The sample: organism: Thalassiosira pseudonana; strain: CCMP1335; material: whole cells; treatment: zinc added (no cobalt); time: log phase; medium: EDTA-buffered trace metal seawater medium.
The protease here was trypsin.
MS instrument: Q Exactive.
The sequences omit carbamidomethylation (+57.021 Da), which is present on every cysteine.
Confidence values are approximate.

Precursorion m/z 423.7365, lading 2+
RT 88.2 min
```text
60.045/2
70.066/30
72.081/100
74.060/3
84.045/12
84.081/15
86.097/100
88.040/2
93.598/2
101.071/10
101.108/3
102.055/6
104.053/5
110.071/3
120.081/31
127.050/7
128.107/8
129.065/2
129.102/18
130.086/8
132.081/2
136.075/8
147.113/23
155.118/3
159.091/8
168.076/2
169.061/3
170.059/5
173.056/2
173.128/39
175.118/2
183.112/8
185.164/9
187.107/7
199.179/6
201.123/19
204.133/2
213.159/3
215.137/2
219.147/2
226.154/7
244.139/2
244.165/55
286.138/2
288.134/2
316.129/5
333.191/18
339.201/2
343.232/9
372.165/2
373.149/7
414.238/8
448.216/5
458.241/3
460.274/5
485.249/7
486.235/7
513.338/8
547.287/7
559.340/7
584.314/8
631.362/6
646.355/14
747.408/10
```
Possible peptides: {"VTVVDWK": 0.90}
PTMs: none
Chemical formula: C40H63N9O11
Precursor mass error: -7.4 ppm
Matched intensity: 41%
Neutral mass: 845.458 Da
Identified fragments: y1 147.11, y2 333.19, y3 448.22, y4 547.29, y5 646.36, y6 747.41, b2 201.12, y1-H2O 129.10, y1-NH3 130.09, b2-H2O 183.11, a2 173.13, immonium V 72.08, immonium T 74.06, immonium K-NH3 84.08, immonium D 88.04, immonium K 101.11, immonium W 159.09